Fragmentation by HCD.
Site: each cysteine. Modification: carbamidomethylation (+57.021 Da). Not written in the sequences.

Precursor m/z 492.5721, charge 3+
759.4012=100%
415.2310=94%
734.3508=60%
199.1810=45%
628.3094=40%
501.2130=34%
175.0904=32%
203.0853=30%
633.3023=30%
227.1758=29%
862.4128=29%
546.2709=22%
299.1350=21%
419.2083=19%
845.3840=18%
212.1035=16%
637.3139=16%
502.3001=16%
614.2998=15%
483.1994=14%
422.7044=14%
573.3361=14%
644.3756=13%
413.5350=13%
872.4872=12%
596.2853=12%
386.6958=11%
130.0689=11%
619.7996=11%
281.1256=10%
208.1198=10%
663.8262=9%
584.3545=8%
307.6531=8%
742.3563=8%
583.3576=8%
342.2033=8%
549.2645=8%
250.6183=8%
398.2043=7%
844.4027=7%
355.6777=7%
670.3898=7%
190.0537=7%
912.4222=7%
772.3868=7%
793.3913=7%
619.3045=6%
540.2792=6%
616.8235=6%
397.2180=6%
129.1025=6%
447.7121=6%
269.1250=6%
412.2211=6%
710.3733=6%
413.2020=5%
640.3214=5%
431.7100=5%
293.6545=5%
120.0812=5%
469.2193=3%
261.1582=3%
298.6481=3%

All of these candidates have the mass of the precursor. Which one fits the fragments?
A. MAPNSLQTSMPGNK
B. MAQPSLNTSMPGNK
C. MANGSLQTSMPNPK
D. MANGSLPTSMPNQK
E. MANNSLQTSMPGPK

Which one? A, MAPNSLQTSMPGNK.

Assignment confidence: 99%
Fragment annotation: y2 = 261.1582; y4 = 415.2310; y4^2+ = 208.1198; y5 = 546.2709; y6 = 633.3023; y7 = 734.3508; y8 = 862.4128; y8^2+ = 431.7100; y12^2+ = 637.3139; b2 = 203.0853; b5 = 501.2130; b6 = 614.2998; b7 = 742.3563; y1-18 = 129.1025; y4-18 = 397.2180; y4-17 = 398.2043; y8-18 = 844.4027; y8-17 = 845.3840; y8-18^2+ = 422.7044; y12-18^2+ = 628.3094; y13-18^2+ = 663.8262; b5-18 = 483.1994; b6-18 = 596.2853; b9-18 = 912.4222; a2 = 175.0904; internal PN = 212.1035; internal PGN = 269.1250; internal PNS-18 = 281.1256; internal PNS = 299.1350; internal PNSL = 412.2211; internal PNSLQ = 540.2792